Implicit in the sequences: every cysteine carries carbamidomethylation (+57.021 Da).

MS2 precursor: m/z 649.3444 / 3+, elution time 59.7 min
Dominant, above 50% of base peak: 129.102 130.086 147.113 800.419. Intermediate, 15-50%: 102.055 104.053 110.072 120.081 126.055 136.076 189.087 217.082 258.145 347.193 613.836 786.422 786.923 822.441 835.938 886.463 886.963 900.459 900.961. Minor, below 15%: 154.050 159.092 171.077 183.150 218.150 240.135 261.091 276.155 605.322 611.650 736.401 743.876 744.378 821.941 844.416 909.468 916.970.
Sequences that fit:
1. IPEAIRRNFELMEAEK: highly likely, 90%
Modifications: none
Bond coverage: 5 of 15
Source protein: Erlin-1 (Erlin1, Q91X78)
Protein's organism: Mus musculus
Residues the ladder does not order: P2-E10, L11-E13
Ions assigned:
102.06,imm(E)
104.05,imm(M)
120.08,imm(F)
129.10,y1-H2O+
130.09,y1-NH3+
147.11,y1+
183.15,a2+
258.15,y2-H2O+
261.09,internal ME
276.16,y2+
347.19,y3+
605.32,b10-NH3++
611.65,y15+++
613.84,b10++
800.42,b13++
835.94,b14++
900.46,b15++
900.96,b15++ isotope
916.97,y15++

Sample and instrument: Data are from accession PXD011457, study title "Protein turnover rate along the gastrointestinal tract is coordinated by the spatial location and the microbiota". This sample is of Mus musculus origin. Sample conditions: fraction: SAX fraction pH 3. Proteolytic enzyme: trypsin. The data were collected using HCD fragmentation.